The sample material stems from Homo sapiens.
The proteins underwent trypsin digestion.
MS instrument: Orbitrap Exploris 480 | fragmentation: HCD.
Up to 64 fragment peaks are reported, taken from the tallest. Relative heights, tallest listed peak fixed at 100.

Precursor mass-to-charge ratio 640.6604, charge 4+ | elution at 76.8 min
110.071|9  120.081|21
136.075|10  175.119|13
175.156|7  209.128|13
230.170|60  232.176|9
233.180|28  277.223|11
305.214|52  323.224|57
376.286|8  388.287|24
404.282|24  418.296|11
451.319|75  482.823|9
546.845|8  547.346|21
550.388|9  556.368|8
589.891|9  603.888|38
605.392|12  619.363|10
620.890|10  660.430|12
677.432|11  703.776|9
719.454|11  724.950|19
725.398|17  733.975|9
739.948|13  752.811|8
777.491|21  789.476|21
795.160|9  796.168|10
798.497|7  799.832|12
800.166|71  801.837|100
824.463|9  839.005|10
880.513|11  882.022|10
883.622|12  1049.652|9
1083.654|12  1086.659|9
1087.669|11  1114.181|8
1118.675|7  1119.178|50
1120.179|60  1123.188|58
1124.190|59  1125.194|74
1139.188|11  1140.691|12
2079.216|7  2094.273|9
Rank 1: (tmtpro)-VK(tmtpro)QELLEEVK(tmtpro)K(tmtpro) (99%)
PTMs: a TMTpro tag on the N-terminus, a TMTpro tag on K2, a TMTpro tag on K10 and a TMTpro tag on K11; Formula: C92[13C]28H207N19[15N]8O31; Error: -1.1 ppm; Share of listed intensity explained: 27%; From protein: Vasodilator-stimulated phosphoprotein (VASP, P50552); Protein positions: 347-357; Species: Homo sapiens; Measured neutral mass: 2558.612 Da; Order not fixed by the main ion series: K2-Q3
Assignments: 451.319 -> y1, 883.622 -> y2, 556.368 -> y4^2, 620.890 -> y5^2, 677.432 -> y6^2, 733.975 -> y7^2, 798.497 -> y8^2, 719.454 -> y10^3, 404.282 -> b1, 482.823 -> b3^2, 547.346 -> b4^2, 603.888 -> b5^2, 660.430 -> b6^2, 724.950 -> b7^2, 789.476 -> b8^2, 839.005 -> b9^2, 703.776 -> b10^3, 376.286 -> a1, 305.214 -> tag ion